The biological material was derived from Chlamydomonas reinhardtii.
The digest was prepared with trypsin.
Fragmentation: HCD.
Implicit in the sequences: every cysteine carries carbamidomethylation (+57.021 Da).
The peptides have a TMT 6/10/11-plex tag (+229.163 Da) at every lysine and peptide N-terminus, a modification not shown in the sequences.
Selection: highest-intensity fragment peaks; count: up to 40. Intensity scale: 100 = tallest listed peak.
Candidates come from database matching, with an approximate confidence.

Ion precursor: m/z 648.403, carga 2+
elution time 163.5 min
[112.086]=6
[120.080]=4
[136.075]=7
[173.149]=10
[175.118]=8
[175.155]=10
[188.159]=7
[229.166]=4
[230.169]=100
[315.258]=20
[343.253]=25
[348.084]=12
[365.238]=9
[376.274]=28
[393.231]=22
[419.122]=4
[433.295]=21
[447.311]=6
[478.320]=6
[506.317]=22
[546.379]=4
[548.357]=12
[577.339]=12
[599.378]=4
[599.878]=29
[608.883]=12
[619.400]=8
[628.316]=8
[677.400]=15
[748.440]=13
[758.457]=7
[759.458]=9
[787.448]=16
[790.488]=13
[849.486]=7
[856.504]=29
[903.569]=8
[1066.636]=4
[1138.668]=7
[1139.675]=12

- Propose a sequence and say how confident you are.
  YLIETAK
Chance of being right: 0.99

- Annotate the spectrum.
  376.274  y1 +K
447.311  y2 +A
548.357  y3 +T
677.400  y4 +E
790.488  y5 +I
903.569  y6 +L
393.231  b1 +Y
506.317  b2 +L
619.400  b3 +I
748.440  b4 +E
849.486  b5 +T
365.238  a1
478.320  a2
136.075  imm Y
230.169  cleaved tag

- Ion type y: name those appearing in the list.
  y1, y2, y3, y4, y5 and y6.

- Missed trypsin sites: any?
  Missed cleavages: none.

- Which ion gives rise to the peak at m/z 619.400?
  At m/z 619.400: b3, corresponding to the first 3 residues (YLI), charge 1+.